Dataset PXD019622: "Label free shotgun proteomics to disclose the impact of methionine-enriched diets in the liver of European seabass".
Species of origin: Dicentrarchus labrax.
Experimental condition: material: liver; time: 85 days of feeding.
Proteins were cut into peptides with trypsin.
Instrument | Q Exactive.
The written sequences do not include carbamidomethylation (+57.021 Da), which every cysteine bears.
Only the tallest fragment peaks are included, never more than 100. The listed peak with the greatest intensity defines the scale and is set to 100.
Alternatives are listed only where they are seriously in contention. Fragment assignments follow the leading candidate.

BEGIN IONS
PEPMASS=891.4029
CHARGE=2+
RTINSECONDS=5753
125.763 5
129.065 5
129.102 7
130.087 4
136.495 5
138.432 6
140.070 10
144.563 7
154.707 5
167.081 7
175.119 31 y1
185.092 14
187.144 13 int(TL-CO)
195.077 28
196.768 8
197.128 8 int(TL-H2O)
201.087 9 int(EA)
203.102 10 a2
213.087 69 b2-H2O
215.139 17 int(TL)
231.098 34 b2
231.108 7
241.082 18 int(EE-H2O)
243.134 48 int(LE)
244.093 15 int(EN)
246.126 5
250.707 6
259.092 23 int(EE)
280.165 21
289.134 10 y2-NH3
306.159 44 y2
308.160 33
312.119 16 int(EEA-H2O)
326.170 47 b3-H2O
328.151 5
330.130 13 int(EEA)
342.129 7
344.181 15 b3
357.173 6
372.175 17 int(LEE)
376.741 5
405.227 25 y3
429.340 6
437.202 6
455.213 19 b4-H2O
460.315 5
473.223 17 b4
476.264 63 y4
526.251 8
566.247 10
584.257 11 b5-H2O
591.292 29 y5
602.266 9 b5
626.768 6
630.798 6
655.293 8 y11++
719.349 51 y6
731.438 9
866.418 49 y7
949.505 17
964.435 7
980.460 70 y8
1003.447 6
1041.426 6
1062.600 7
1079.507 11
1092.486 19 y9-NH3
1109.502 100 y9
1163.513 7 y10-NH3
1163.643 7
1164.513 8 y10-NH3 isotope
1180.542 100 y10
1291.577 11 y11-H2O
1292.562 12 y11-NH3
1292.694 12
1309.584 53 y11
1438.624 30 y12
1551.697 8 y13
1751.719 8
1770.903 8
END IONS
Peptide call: ETLEEAENFQDAVMR (confidence 0.99)
Formula: C74H116N20O29S; Calculated mass: 1780.7938 Da; Precursor mass error: -1.4 ppm; Share of listed intensity explained: 77%; Bond coverage: 13 of 14; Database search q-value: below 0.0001; Measured neutral mass: 1780.791 Da